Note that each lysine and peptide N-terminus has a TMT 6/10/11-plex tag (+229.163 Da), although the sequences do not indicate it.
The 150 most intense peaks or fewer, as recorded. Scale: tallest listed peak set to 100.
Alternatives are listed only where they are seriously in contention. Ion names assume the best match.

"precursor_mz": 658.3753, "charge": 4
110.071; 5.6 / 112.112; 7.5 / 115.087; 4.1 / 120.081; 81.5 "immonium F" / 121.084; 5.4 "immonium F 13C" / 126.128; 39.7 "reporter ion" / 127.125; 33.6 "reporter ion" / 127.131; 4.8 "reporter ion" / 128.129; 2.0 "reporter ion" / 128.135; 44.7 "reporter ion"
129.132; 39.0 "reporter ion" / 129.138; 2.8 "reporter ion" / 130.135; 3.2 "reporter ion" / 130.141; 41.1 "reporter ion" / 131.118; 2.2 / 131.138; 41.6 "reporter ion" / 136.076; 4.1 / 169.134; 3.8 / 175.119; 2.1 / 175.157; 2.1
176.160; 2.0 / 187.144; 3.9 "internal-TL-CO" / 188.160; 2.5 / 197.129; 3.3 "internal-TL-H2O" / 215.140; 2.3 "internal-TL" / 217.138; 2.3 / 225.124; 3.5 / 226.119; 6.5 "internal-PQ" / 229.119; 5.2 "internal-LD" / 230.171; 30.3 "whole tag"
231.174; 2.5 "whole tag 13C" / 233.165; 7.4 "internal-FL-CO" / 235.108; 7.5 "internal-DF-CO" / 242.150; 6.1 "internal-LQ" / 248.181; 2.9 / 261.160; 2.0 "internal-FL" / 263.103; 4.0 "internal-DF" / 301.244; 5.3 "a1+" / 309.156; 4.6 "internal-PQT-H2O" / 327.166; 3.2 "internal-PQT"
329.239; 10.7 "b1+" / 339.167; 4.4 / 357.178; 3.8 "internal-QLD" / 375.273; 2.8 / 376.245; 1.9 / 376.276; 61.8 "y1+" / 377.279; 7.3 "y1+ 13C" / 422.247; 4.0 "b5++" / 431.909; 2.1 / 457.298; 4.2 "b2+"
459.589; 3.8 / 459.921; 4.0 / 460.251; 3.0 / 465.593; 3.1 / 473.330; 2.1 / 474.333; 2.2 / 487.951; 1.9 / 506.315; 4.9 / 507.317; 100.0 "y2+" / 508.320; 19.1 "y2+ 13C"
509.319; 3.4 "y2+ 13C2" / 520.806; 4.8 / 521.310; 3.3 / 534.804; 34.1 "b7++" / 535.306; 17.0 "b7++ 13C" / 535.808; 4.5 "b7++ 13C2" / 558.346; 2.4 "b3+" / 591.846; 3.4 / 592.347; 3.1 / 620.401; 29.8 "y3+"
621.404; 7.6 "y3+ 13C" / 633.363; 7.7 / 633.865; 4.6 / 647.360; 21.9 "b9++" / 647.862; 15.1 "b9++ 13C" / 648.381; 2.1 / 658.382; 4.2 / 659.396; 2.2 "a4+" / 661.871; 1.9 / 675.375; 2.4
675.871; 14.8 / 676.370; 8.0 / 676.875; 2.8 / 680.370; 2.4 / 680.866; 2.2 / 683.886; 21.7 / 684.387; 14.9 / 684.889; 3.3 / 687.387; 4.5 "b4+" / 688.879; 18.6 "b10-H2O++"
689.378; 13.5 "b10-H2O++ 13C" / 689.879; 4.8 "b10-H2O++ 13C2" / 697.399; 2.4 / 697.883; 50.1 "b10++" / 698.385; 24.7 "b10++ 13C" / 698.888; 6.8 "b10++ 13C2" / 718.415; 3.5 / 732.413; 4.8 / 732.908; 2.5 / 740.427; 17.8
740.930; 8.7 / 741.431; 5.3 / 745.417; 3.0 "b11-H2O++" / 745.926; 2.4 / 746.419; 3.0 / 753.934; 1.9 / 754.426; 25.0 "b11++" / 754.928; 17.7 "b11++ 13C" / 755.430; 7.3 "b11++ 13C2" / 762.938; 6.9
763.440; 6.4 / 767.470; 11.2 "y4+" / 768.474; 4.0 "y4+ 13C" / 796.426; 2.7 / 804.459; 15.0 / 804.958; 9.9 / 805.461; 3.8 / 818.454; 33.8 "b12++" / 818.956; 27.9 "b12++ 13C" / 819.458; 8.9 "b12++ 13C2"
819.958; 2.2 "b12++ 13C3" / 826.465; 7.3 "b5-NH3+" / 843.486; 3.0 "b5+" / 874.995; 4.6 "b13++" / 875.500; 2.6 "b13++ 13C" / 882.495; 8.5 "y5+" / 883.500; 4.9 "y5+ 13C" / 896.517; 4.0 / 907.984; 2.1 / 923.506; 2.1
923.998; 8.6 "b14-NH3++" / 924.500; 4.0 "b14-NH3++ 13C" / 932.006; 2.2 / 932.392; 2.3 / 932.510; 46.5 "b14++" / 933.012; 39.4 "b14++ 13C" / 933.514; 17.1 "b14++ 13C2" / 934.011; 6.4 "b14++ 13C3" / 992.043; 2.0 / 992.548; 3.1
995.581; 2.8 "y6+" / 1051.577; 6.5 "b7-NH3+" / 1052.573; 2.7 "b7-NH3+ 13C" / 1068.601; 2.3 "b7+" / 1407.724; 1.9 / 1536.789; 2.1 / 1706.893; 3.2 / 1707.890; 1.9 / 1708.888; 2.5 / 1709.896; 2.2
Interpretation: VQTERPQPQTLQLDFLMK, 99%
Elemental formula: C112[13C]8H198N28[15N]2O33S
Intensity explained: 79%
Bonds covered: 15 of 17
Protein's organism: Homo sapiens
Neutral mass: 2629.472 Da
Stretches of unproven order: P6-Q7, P8-Q9

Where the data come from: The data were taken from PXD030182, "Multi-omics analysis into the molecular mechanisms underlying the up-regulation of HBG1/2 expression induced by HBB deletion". Species: Homo sapiens. The protease used was trypsin. Instrument and fragmentation method: LTQ Orbitrap, HCD.